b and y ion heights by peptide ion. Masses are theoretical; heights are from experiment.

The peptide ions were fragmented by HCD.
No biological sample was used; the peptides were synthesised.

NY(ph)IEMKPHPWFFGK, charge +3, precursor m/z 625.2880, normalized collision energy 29
358.080   100% "b2", 781.403   79% "y6", 758.892   64% "y12^2", 1015.515   61% "y8",
702.350   37% "y11^2", 391.205   35% "y6^2", 637.829   28% "y10^2", 204.134   22% "y2",
508.261   21% "y8^2", 351.203   20% "y3", 471.164   19% "b3", 880.407   19% "y13^2",
498.271   17% "y4", 147.113   14% "y1", 572.309   13% "y9^2", 684.350   13% "y5",
600.207   12% "b4", 1093.454   12% "b8", 547.230   7% "b8^2", 762.331   7% "b11^2",
1143.610   6% "y9", 918.462   5% "y7"

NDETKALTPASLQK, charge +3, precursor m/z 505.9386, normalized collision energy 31
643.377   100% "y6", 322.192   57% "y6^2", 546.325   18% "y5", 475.287   13% "y4",
744.425   13% "y7", 772.384   10% "b7", 147.113   8% "y1", 372.716   7% "y7^2",
275.171   5% "y2", 659.299   5% "b6", 873.431   4% "b8", 928.546   4% "y9",
388.255   3% "y3", 437.219   3% "b8^2", 588.262   3% "b5", 857.509   3% "y8",
701.383   2% "y13^2"

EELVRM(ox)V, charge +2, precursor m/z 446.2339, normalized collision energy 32
421.223   100% "y3", 520.291   82% "y4", 633.375   65% "y5", 259.092   24% "b2",
118.086   13% "y1", 317.191   9% "y5^2", 762.418   7% "y6", 265.122   6% "y2",
627.346   4% "b5", 372.177   3% "b3", 774.381   3% "b6"

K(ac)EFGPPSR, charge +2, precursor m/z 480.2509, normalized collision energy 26
660.346   100% "y6", 300.155   43% "b2", 513.278   40% "y5", 456.257   24% "y4",
789.389   19% "y7", 447.224   14% "b3", 301.153   4% "b5^2", 359.204   4% "y3",
504.245   4% "b4", 175.119   3% "y1", 228.632   2% "y4^2", 262.151   2% "y2"

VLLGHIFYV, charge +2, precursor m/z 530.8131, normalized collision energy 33
780.477   100% "b7", 213.160   96% "b2", 281.150   81% "y2", 633.408   77% "b6",
118.086   75% "y1", 520.324   72% "b5", 848.466   53% "y7", 943.540   26% "b8",
961.551   17% "y8", 735.382   15% "y6", 678.361   11% "y5", 317.208   8% "b6^2"

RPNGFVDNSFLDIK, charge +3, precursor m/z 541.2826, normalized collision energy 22
572.294   100% "b5", 635.376   45% "y5", 951.478   38% "y8", 671.362   37% "b6",
488.308   34% "y4", 494.236   33% "b9^2", 722.408   32% "y6", 260.197   30% "y2",
786.389   24% "b7", 836.451   23% "y7", 393.698   21% "b7^2", 425.226   19% "b4",
286.651   16% "b5^2", 450.720   16% "b8^2", 336.185   14% "b6^2", 375.224   13% "y3",
147.113   10% "y1", 900.432   9% "b8", 254.161   8% "b2", 476.243   8% "y8^2",
525.777   7% "y9^2", 681.826   7% "b12^2", 987.464   7% "b9", 418.729   6% "y7^2",
1050.547   6% "y9", 318.192   5% "y5^2", 361.708   4% "y6^2", 567.770   4% "b10^2",
624.312   3% "b11^2", 368.204   2% "b3", 1134.533   2% "b10"

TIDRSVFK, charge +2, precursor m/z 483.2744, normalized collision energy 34
147.113   100% "y1", 672.367   75% "b6", 751.410   62% "y6", 819.436   51% "b7",
294.181   33% "y2", 573.299   29% "b5", 636.383   12% "y5", 432.751   11% "y7^2",
864.494   11% "y7", 486.267   9% "b4", 215.139   8% "b2"

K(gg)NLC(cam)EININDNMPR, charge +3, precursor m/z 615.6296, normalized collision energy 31
746.325   100% "y6", 759.345   59% "b5", 973.452   39% "y8", 632.282   37% "y5",
517.255   34% "y4", 859.409   26% "y7", 986.472   26% "b7", 272.172   24% "y2",
872.429   22% "b6", 630.303   21% "b4", 470.272   16% "b3", 403.212   10% "y3",
357.188   7% "b2", 175.119   6% "y1", 380.176   5% "b5^2", 550.282   5% "b8^2",
493.740   4% "b7^2", 430.208   3% "y7^2", 1086.536   3% "y9", 1099.556   3% "b8",
235.640   2% "b3^2", 373.666   2% "y6^2", 436.718   2% "b6^2", 487.230   2% "y8^2"